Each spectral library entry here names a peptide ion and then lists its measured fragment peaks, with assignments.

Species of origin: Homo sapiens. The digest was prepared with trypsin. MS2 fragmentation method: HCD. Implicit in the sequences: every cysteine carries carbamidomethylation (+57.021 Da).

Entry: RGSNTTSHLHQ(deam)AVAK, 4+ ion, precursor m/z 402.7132
1. [100.087,11]
2. [102.055,14]
3. [110.072,81] "imm(H)"
4. [129.103,100] "y1-H2O"
5. [130.087,48] "y1-NH3"
6. [147.113,46] "y1"
7. [175.119,16]
8. [180.128,14]
9. [197.103,11] "b2-NH3"
10. [197.614,13]
11. [197.982,19]
12. [197.989,13]
13. [197.993,12]
14. [200.140,11] "y2-H2O"
15. [204.135,24]
16. [208.072,11]
17. [214.130,12] "b2"
18. [218.150,36] "y2"
19. [225.098,47] "internal SH"
20. [235.627,12]
21. [251.151,13] "internal HL"
22. [255.625,11]
23. [273.167,11] "a3"
24. [282.844,22]
25. [301.162,36] "b3"
26. [338.182,11] "internal SHL"
27. [388.255,13] "y4"
28. [415.205,62] "b4"
29. [422.215,41]
30. [452.754,15] "y8^2"
31. [472.252,16]
32. [496.270,23] "y9^2"
33. [498.242,12] "b5-H2O"
34. [516.252,11] "b5"
35. [517.298,12] "y5"
36. [536.250,18]
37. [554.834,11]
38. [654.356,19] "y6"
39. [689.329,20]
40. [767.442,22] "y7"
How sure: 99%

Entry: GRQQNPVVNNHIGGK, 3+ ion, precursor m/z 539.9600
1. [110.072,38] "imm(H)"
2. [115.087,10]
3. [129.103,84] "y1-H2O"
4. [130.087,9] "y1-NH3"
5. [136.076,11]
6. [147.113,11] "y1"
7. [169.134,16]
8. [175.119,18]
9. [186.124,23] "y2-H2O"
10. [195.088,8]
11. [235.119,29]
12. [261.156,10] "y3"
13. [275.623,11]
14. [284.135,10] "b5-NH3^2"
15. [292.649,23] "b5^2"
16. [332.662,15] "b6-NH3^2"
17. [341.175,37] "b6^2"
18. [442.200,9]
19. [465.222,12] "internal VNNH"
20. [470.247,14] "b4"
21. [571.212,8]
22. [578.306,14]
23. [584.290,100] "b5"
24. [607.330,12]
25. [611.287,9]
26. [659.313,12]
27. [659.815,26]
28. [678.405,9]
29. [706.401,23]
30. [722.359,9] "y7-NH3"
31. [739.385,26] "y7"
32. [752.373,17]
33. [780.413,12] "b7"
34. [813.368,23]
35. [821.426,11] "y8-NH3"
36. [836.519,11]
37. [838.453,53] "y8"
38. [883.392,18]
39. [884.394,19]
40. [1084.509,8]
How sure: 99%

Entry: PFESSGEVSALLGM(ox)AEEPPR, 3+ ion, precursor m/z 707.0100
1. [110.072,12]
2. [120.082,11] "imm(F)"
3. [124.040,6]
4. [129.103,7]
5. [136.076,3]
6. [169.098,3]
7. [173.129,5]
8. [175.120,38] "y1"
9. [188.038,3]
10. [199.181,6] "internal LL-CO"
11. [201.124,3]
12. [205.065,8] "internal GM(ox)"
13. [212.140,5]
14. [217.135,13] "a2"
15. [223.156,5]
16. [227.176,3] "internal LL"
17. [245.129,9] "b2"
18. [246.157,3]
19. [251.152,12]
20. [255.145,3] "y2-NH3"
21. [272.172,8] "y2"
22. [346.225,5]
23. [351.214,12] "y3-H2O"
24. [352.199,9] "y3-NH3"
25. [369.226,100] "y3"
26. [374.171,12] "b3"
27. [461.205,6] "b4"
28. [498.267,18] "y4"
29. [627.314,18] "y5"
30. [698.353,18] "y6"
31. [734.302,19] "b7"
32. [781.389,6] "y7-CH4SO"
33. [833.369,9] "b8"
34. [838.407,26] "y8-CH4SO"
35. [902.402,23] "y8"
36. [936.089,6]
37. [951.482,3]
38. [973.448,3]
39. [991.445,7] "b10"
40. [1015.494,5] "y9"
How sure: 99%